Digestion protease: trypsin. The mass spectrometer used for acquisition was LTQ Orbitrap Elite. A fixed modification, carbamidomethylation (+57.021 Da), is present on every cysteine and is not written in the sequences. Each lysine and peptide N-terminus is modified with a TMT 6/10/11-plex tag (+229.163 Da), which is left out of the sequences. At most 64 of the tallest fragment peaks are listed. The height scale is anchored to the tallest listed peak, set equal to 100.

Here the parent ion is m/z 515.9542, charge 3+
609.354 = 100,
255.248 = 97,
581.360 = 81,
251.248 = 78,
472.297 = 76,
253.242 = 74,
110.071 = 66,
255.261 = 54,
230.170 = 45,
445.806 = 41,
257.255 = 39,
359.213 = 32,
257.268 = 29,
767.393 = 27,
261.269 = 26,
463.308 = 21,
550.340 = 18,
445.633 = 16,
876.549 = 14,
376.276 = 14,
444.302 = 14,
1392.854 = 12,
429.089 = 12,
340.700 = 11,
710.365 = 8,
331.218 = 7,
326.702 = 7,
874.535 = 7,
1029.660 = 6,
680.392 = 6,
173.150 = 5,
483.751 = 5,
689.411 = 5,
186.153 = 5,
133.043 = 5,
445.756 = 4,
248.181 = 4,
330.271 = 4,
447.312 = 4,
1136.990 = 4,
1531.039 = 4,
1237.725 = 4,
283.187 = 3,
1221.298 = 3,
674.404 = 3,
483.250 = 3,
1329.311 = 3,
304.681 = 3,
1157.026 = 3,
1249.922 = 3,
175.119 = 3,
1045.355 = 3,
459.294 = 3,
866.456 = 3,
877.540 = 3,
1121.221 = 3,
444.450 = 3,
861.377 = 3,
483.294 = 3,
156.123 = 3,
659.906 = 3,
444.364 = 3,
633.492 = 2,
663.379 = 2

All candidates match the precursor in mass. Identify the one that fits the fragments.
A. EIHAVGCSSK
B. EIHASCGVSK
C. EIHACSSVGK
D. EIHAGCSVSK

A, which is EIHAVGCSSK.

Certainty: 99%
Labelled peaks: 110.071 (immonium H), 133.043 (immonium C(cam)), 230.170 (intact tag), 331.218 (a_1), 340.700 (b_4^2+), 359.213 (b_1), 376.276 (y_1), 444.302 (a_2), 463.308 (y_2), 472.297 (b_2), 550.340 (y_3), 581.360 (a_3), 609.354 (b_3), 680.392 (b_4), 710.365 (y_4), 767.393 (y_5), 866.456 (y_6)